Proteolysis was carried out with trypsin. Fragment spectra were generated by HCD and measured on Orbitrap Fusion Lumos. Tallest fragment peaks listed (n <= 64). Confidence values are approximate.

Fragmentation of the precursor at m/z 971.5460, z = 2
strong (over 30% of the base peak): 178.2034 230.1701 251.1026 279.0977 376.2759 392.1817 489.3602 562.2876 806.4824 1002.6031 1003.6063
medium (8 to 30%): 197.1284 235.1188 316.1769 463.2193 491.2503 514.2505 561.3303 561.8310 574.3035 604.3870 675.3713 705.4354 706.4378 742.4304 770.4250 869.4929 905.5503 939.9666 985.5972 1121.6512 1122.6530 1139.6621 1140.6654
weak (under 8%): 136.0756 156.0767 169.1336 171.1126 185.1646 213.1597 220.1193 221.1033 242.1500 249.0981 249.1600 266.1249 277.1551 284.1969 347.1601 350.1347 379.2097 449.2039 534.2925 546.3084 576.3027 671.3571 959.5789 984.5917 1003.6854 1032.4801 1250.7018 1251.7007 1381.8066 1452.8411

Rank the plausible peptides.
DYIVALQHPVTTDIK(+229.16)
ID confidence: secure
Next best: none close

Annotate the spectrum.
  136.0756 immonium Y
  169.1336 PV-CO internal
  171.1126 VA internal
  185.1646 IV-CO internal
  197.1284 PV internal
  213.1597 IV internal
  230.1701 whole tag
  235.1188 HP internal
  242.1500 LQ internal
  249.1600 YI-CO internal
  251.1026 a2
  266.1249 QH internal
  277.1551 YI internal
  279.0977 b2
  284.1969 IVA internal
  376.2759 y1
  379.2097 LQH internal
  392.1817 b3
  489.3602 y2
  491.2503 b4
  514.2505 PVTTD internal
  534.2925 a5
  561.3303 y8-H2O(2+)
  561.8310 y8-H2O(2+) 13C
  562.2876 b5
  604.3870 y3
  675.3713 b6
  705.4354 y4
  806.4824 y5
  905.5503 y6
  984.5917 y7-H2O
  985.5972 y7-H2O 13C
  1002.6031 y7
  1003.6063 y7 13C
  1121.6512 y8-H2O
  1122.6530 y8-H2O 13C
  1139.6621 y8
  1140.6654 y8 13C
  1250.7018 y9-NH3
  1251.7007 y9-NH3 13C